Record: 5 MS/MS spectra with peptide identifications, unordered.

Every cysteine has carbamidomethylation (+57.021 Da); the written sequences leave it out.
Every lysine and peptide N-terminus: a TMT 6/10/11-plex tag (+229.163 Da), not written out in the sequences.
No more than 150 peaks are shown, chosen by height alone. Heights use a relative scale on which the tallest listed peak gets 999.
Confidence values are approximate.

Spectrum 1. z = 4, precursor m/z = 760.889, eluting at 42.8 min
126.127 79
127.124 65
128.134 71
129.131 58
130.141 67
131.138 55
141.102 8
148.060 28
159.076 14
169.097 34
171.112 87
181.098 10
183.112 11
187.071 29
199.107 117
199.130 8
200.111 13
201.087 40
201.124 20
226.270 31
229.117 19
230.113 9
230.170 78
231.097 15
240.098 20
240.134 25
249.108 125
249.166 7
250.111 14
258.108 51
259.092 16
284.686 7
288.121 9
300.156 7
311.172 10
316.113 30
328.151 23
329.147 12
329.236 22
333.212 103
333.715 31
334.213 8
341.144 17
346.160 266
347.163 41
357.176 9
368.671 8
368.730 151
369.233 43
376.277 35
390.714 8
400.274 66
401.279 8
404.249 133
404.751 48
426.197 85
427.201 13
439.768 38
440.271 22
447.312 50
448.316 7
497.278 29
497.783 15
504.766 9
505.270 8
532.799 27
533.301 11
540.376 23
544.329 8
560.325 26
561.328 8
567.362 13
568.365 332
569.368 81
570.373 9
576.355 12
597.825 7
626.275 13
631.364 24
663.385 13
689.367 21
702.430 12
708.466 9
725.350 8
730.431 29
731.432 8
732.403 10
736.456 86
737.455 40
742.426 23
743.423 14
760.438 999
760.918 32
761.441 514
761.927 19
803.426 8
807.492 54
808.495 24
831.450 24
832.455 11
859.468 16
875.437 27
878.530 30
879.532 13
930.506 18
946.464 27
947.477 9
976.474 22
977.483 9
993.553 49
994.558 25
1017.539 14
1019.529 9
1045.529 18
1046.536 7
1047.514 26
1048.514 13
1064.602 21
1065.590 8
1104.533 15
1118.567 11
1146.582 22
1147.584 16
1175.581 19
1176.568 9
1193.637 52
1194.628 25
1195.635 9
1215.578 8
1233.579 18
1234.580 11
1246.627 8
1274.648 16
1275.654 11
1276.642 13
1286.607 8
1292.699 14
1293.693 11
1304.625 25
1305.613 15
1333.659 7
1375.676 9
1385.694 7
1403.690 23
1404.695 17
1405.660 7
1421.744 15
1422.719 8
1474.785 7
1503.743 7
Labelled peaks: y1+ +E 148.060 | y2+ +T 249.108 | y3+ +P 346.160 | b1+ +V 329.236 | b2+ +A 400.274 | b4+ +PA 568.365 | b6+ +PA 736.456 | b7+ +A 807.492 | b8+ +A 878.530 | b9+ +D 993.553 | b10+ +A 1064.602 | b11+ +E 1193.637 | b12+ +V 1292.699 | b13+ +E 1421.744 | y2-H2O+ 231.097 | y3-H2O+ 328.151 | APA internal 240.134 | AAD internal 258.108 | TDA internal 288.121 | AEV internal 300.156 | APAA internal 311.172 | DAE internal 316.113 | AAAD internal 329.147 | VEQ internal 357.176 | PAAAD internal 426.197 | KDA internal 544.329 | SKD internal 560.325 | SKDA internal 631.364 | ESKD internal 689.367 | cleaved tag 230.170 | reporter 126.127 | reporter 127.124 | reporter 128.134 | reporter 129.131 | reporter 130.141 | reporter 131.138 | y2+ M+1 250.111 | y3+ M+1 347.163 | b2+ M+1 401.279 | PAAAD internal M+1 427.201 | SKD internal M+1 561.328 | b4+ M+1 569.368 | b4+ M+2 570.373 | b6+ M+1 737.455 | b7+ M+1 808.495 | b8+ M+1 879.532 | b9+ M+1 994.558 | b12+ M+1 1293.693
Proposed sequence: VAPAPAAADAEVEQTDAESKDAVPTE
Estimated probability: 99%
Next best: none close
Mods: only the fixed ones | Matched intensity: 38% | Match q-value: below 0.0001 | Residues the ladder does not order: P3-A4, P5-A6, Q14-V23

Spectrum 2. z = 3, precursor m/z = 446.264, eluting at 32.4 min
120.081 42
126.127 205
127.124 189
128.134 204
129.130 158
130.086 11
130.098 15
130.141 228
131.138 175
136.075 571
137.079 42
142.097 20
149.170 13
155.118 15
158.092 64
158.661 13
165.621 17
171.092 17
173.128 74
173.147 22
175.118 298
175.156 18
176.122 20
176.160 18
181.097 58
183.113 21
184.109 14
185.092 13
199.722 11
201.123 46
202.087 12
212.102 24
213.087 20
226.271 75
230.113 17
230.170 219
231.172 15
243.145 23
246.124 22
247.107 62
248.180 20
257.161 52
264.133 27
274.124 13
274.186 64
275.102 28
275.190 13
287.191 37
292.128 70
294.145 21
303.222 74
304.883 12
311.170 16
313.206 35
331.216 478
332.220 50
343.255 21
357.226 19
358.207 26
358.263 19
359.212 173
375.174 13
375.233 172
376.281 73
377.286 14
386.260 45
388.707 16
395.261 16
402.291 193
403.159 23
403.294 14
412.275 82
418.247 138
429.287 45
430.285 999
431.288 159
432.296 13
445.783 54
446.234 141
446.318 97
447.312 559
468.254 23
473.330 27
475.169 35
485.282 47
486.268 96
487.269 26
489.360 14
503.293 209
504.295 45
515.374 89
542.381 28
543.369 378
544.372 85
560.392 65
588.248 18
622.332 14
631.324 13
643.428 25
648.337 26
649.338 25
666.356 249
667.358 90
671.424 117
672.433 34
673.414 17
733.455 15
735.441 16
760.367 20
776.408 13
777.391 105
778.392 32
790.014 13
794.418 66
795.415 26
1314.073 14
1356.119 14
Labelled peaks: y1+ +R 175.118 | y2+ +V 274.186 | y3+ +T 375.233 | y4+ +Q 503.293 | y5+ +Y 666.356 | y6+ +Q 794.418 | b1+ +T 331.216 | b2+ +V 430.285 | b3+ +I 543.369 | b4+ +Q 671.424 | y1-NH3+ 158.092 | y2-NH3+ 257.161 | y3-H2O+ 357.226 | y3-NH3+ 358.207 | y4-H2O+ 485.282 | y4-NH3+ 486.268 | y4-H2O++ 243.145 | y6-H2O+ 776.408 | y6-NH3+ 777.391 | y6-H2O++ 388.707 | b2-H2O+ 412.275 | a1+ 303.222 | a2+ 402.291 | a3+ 515.374 | a4+ 643.428 | TV-CO internal 173.128 | TV-H2O internal 183.113 | TV internal 201.123 | QT-H2O internal 212.102 | QT internal 230.113 | QY-CO internal 264.133 | QY internal 292.128 | imm Y 136.075 | cleaved tag 230.170 | reporter 126.127 | reporter 127.124 | reporter 128.134 | reporter 129.130 | reporter 130.141 | reporter 131.138 | imm Y M+1 137.079 | y1+ M+1 176.122 | cleaved tag M+1 231.172 | y2+ M+1 275.190 | b1+ M+1 332.220 | a2+ M+1 403.294 | b2+ M+1 431.288 | y4-NH3+ M+1 487.269 | y4+ M+1 504.295 | b3+ M+1 544.372 | y5+ M+1 667.358 | b4+ M+1 672.433 | y6-NH3+ M+1 778.392 | y6+ M+1 795.415
Proposed sequence: TVIQYQTVR
Estimated probability: 99%
Next best: none close
Mods: only the fixed ones | Matched intensity: 73% | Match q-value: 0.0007 | Residues the ladder does not order: none

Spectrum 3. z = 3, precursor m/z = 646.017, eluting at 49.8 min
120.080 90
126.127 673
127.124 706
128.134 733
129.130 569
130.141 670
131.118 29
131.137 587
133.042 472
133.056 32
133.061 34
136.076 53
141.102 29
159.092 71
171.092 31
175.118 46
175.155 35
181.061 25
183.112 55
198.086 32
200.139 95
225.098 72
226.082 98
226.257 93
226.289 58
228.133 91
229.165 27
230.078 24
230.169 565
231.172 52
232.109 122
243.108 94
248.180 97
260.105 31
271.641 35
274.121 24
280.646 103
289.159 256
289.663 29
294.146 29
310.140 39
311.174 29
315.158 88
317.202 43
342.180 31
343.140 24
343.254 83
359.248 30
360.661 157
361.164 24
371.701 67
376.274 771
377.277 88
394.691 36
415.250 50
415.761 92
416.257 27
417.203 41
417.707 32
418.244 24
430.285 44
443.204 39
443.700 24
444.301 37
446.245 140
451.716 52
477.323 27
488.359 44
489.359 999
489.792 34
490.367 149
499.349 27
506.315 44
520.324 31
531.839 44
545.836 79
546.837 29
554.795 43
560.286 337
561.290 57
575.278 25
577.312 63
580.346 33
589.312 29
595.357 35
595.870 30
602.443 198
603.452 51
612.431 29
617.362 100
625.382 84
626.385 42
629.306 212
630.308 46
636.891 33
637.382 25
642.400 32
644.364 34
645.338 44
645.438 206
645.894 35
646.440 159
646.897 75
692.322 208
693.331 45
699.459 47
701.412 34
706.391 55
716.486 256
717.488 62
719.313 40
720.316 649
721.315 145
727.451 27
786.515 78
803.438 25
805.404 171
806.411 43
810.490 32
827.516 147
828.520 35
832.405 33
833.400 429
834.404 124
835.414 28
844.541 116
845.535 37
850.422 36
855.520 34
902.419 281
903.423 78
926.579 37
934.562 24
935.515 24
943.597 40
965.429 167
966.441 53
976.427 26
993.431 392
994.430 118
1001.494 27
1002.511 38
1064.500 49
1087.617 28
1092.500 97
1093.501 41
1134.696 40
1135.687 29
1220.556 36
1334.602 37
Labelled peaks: y1+ +K 376.274 | y2+ +L 489.359 | y3+ +I 602.443 | y4+ +N 716.486 | y5+ +Q 844.541 | b1+ +S 317.202 | b2+ +E 446.245 | b3+ +N 560.286 | b4+ +C 720.316 | b5+ +L 833.400 | b6+ +C 993.431 | b7+ +V 1092.500 | b8+ +Q 1220.556 | b9+ +N 1334.602 | y1-NH3+ 359.248 | y4-NH3+ 699.459 | y5-NH3+ 827.516 | y6-NH3+ 926.579 | a2+ 418.244 | a4+ 692.322 | a5+ 805.404 | a7+ 1064.500 | VQ-CO internal 200.139 | VQ internal 228.133 | CV-CO internal 232.109 | QN internal 243.108 | CV internal 260.105 | CL internal 274.121 | imm C(cam) 133.042 | cleaved tag 230.169 | reporter 126.127 | reporter 127.124 | reporter 128.134 | reporter 129.130 | reporter 130.141 | reporter 131.137 | cleaved tag M+1 231.172 | y1+ M+1 377.277 | y2+ M+1 490.367 | b3+ M+1 561.290 | y3+ M+1 603.452 | a4+ M+1 693.331 | y4+ M+1 717.488 | b4+ M+1 721.315 | a5+ M+1 806.411 | y5-NH3+ M+1 828.520 | b5+ M+1 834.404 | b5+ M+2 835.414 | b6+ M+1 994.430 | b7+ M+1 1093.501
Proposed sequence: SENCLCVQNILK
Estimated probability: 99%
Next best: none close
Mods: only the fixed ones | Matched intensity: 68% | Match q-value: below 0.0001 | Residues the ladder does not order: none

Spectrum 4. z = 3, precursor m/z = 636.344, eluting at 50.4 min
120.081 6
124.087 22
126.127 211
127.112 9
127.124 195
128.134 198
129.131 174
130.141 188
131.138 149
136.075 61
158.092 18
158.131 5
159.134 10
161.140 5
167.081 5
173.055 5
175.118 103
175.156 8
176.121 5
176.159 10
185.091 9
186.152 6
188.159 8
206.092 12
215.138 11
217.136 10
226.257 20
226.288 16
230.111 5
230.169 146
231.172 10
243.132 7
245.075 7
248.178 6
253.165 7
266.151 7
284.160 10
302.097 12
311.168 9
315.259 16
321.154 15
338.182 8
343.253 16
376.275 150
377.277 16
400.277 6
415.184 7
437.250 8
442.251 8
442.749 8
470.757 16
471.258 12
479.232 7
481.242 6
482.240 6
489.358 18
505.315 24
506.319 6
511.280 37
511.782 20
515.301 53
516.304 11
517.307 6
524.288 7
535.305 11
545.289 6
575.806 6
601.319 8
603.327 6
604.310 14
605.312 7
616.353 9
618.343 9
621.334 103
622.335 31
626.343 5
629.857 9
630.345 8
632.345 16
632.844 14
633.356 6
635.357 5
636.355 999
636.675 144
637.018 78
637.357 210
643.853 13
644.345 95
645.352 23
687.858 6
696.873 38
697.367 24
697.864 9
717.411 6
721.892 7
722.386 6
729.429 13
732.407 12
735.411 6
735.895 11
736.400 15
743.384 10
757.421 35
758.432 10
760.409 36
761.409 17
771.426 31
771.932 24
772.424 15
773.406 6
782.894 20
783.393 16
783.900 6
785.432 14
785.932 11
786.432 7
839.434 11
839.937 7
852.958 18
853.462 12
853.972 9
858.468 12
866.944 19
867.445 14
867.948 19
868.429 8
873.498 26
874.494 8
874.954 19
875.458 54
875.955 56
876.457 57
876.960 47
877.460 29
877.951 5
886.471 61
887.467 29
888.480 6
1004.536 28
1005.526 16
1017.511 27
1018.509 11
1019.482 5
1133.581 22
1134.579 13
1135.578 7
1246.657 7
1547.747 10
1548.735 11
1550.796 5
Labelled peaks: y1+ +R 175.118 | y2+ +Y 338.182 | y3+ +V 437.250 | y4+ +S 524.288 | y5+ +P 621.334 | y5++ 311.168 | y8++ +MIR 511.280 | y9++ +E 575.806 | y10++ +L 632.345 | y11++ +E 696.873 | y13++ +GD 782.894 | b1+ +L 343.253 | b2+ +G 400.277 | b3+ +D 515.301 | b4+ +E 644.345 | b5+ +L 757.421 | b6+ +E 886.471 | b7+ +M 1017.511 | b9++ +IR 643.853 | b11++ +PS 735.895 | b12++ +V 785.432 | y1-NH3+ 158.092 | y2-NH3+ 321.154 | y5-H2O+ 603.327 | y5-NH3+ 604.310 | y6-NH3+ 760.409 | y7-NH3+ 873.498 | y8-NH3+ 1004.536 | y9-NH3+ 1133.581 | y10-NH3+ 1246.657 | y11-H2O++ 687.858 | y13-NH3+ 1547.747 | b4-H2O+ 626.343 | a1+ 315.259 | a4+ 616.353 | a5+ 729.429 | parent-H2O+++ 630.345 | PS-H2O internal 167.081 | GD internal 173.055 | PS internal 185.091 | EL-CO internal 215.138 | EL internal 243.132 | DE internal 245.075 | PSV-H2O internal 266.151 | PSV internal 284.160 | GDE internal 302.097 | GDEL internal 415.184 | imm Y 136.075 | cleaved tag 230.169 | reporter 126.127 | reporter 127.124 | reporter 128.134 | reporter 129.131 | reporter 130.141 | reporter 131.138 | y1+ M+1 176.121 | cleaved tag M+1 231.172 | y8++ M+1 511.782 | b3+ M+1 516.304 | b3+ M+2 517.307 | y5-NH3+ M+1 605.312 | y5+ M+1 622.335 | y10++ M+1 632.844 | b4+ M+1 645.352 | b11++ M+1 736.400 | y6-NH3+ M+1 761.409 | y13++ M+1 783.393 | y13++ M+2 783.900 | b12++ M+1 785.932 | b12++ M+2 786.432 | b6+ M+1 887.467 | b7+ M+1 1018.509 | y9-NH3+ M+1 1134.579 | y9-NH3+ M+2 1135.578
Proposed sequence: LGDELEMIRPSVYR
Estimated probability: 99%
Next best: none close
Mods: only the fixed ones | Matched intensity: 50% | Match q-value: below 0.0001 | Residues the ladder does not order: I8-R9

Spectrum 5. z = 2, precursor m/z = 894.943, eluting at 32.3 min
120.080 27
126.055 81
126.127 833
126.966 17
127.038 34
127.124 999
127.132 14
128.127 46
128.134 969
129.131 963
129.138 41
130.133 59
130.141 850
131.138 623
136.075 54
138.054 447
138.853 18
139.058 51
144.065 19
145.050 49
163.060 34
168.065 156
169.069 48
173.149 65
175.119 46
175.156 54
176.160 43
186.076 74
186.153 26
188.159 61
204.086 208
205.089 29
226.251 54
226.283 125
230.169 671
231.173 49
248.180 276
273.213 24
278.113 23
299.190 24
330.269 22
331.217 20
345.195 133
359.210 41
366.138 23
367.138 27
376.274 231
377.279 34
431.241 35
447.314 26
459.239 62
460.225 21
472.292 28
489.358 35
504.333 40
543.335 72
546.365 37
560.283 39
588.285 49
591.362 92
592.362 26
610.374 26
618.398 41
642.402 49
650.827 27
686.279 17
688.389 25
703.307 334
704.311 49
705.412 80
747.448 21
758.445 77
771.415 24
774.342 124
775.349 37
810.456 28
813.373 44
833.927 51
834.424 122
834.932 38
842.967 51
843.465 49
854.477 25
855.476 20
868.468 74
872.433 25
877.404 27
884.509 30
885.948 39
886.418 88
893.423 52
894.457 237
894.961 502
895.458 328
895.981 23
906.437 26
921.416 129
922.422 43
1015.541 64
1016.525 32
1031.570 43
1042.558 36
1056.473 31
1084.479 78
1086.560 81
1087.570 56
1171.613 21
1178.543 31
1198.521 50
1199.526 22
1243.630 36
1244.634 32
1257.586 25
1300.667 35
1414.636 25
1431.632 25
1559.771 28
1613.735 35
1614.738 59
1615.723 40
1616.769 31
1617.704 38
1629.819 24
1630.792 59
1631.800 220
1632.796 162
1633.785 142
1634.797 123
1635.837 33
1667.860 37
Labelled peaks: y1+ +K 376.274 | y2+ +Q 504.333 | y3+ +S 591.362 | y4+ +N 705.412 | y5+ +Y 868.468 | y6+ +F 1015.541 | y7+ +A 1086.560 | b1+ +D 345.195 | b2+ +N 459.239 | b3+ +E 588.285 | b4+ +D 703.307 | b5+ +A 774.342 | b6+ +F 921.416 | b7+ +Y 1084.479 | b8+ +N 1198.521 | y4-NH3+ 688.389 | b4-NH3+ 686.279 | a2+ 431.241 | a3+ 560.283 | a6+ 893.423 | parent-H2O++ 885.948 | parent-NH3++ 886.418 | imm F 120.080 | imm Y 136.075 | cleaved tag 230.169 | reporter 126.127 | reporter 127.124 | reporter 127.132 | reporter 128.127 | reporter 128.134 | reporter 129.131 | reporter 129.138 | reporter 130.133 | reporter 130.141 | reporter 131.138 | cleaved tag M+1 231.173 | y1+ M+1 377.279 | y3+ M+1 592.362 | b4+ M+1 704.311 | b5+ M+1 775.349 | b6+ M+1 922.422 | y7+ M+1 1087.570 | b8+ M+1 1199.526
Proposed sequence: DNEDAFYNSQK
Estimated probability: 99%
Next best: none close
Mods: only the fixed ones | Matched intensity: 59% | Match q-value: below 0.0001 | Residues the ladder does not order: none

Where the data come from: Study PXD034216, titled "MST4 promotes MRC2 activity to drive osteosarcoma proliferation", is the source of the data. Source organism: Homo sapiens. The sample: strain: SaOS-2; material: osteosarcoma cells; tmt mix: MST4 overexpression and empty vector control, three replicates each. Protease: trypsin. MS/MS on Orbitrap Fusion, fragmentation by HCD.